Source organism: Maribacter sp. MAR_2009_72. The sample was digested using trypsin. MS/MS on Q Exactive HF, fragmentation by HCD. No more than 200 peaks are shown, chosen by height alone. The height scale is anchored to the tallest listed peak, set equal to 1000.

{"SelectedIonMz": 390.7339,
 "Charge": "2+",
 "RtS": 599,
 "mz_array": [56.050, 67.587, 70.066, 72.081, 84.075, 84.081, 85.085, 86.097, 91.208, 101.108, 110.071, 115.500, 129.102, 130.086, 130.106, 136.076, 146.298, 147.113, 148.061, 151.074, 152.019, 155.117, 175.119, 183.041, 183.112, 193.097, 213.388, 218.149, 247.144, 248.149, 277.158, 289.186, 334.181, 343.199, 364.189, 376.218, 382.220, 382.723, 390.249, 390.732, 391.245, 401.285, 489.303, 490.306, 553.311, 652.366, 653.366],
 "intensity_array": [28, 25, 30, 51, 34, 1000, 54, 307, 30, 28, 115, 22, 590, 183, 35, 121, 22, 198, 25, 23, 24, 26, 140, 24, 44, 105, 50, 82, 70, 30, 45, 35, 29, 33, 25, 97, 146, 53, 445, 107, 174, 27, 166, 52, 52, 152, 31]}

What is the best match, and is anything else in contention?
KYLSAAK
Probability correct: 0.99

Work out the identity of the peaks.
K-NH3 immonium 84.081
K-NH3 immonium isotope 85.085
L/I immonium 86.097
a1+ 101.108
y1-H2O+ 129.102
y1-NH3+ 130.086
y1-H2O+ isotope 130.106
Y immonium 136.076
y1+ 147.113
y2+ 218.149
y3+ 289.186
internal-LSAA 343.199
internal-YLS 364.189
y4+ 376.218
precursor-NH3++ 382.220
precursor-NH3++ isotope 382.723
precursor++ 390.732
y5+ 489.303
y5+ isotope 490.306
y6+ 652.366
y6+ isotope 653.366

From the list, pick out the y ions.
y1, y2, y3, y4, y5 and y6.

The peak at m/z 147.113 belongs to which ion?
Ion y1+ is the peak at m/z 147.113: the last residue (K), charge 1+.

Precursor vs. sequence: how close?
The calculated value is m/z 390.7343, and the resulting error is -1.1 ppm.

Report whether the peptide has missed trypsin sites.
1, located after K1.